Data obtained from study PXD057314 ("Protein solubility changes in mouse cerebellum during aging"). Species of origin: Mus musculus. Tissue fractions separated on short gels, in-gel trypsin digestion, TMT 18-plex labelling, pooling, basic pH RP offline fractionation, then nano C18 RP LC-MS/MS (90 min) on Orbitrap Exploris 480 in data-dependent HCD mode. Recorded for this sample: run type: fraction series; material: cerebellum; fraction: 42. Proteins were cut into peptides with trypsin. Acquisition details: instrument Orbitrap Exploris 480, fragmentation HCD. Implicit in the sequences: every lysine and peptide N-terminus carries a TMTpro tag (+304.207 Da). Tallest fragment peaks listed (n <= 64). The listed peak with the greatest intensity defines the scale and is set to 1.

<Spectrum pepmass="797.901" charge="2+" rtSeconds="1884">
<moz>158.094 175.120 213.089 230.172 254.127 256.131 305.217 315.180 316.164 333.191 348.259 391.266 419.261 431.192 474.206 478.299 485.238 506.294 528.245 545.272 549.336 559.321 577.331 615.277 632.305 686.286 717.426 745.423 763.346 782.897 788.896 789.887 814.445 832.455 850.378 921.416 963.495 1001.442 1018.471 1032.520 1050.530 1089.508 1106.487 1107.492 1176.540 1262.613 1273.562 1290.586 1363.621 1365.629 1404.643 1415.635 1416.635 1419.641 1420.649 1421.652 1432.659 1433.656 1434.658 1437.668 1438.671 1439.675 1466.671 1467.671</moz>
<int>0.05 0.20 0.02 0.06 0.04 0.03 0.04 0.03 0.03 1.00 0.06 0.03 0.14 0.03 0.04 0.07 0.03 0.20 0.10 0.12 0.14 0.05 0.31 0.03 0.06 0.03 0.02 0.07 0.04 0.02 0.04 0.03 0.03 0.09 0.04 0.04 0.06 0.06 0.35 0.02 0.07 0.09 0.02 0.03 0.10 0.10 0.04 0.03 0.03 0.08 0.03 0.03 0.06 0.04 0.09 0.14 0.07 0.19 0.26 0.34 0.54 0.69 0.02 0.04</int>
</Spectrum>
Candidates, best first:
1) NSAPASMSPDGTR	very strong
Elemental formula: C58[13C]7H108N18[15N]2O24S
Share of listed intensity explained: 56%
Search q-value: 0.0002
Source protein: Dedicator of cytokinesis protein 4 (Dock4, P59764)
Protein positions: 1622-1634
Protein's organism: Mus musculus
Measured neutral mass: 1593.787 Da
Residues the ladder does not order: P9-D10, G11-T12
Ions assigned: 158.094 = y1-NH3+ | 175.120 = y1+ | 213.089 = int(PD) | 256.131 = int(SAP) | 305.217 = intact tag | 315.180 = y3-H2O+ | 316.164 = y3-NH3+ | 333.191 = y3+ | 391.266 = a1+ | 419.261 = b1+ | 431.192 = y4-NH3+ | 474.206 = int(PASMS) | 478.299 = a2+ | 506.294 = b2+ | 528.245 = y5-NH3+ | 545.272 = y5+ | 549.336 = a3+ | 559.321 = b3-H2O+ | 577.331 = b3+ | 615.277 = y6-NH3+ | 632.305 = y6+ | 717.426 = a5+ | 745.423 = b5+ | 763.346 = y7+ | 788.896 = p-H2O++ | 814.445 = b6-H2O+ | 832.455 = b6+ | 850.378 = y8+ | 921.416 = y9+ | 963.495 = b7+ | 1001.442 = y10-NH3+ | 1018.471 = y10+ | 1032.520 = b8-H2O+ | 1050.530 = b8+ | 1089.508 = y11+ | 1176.540 = y12+ | 1262.613 = b10+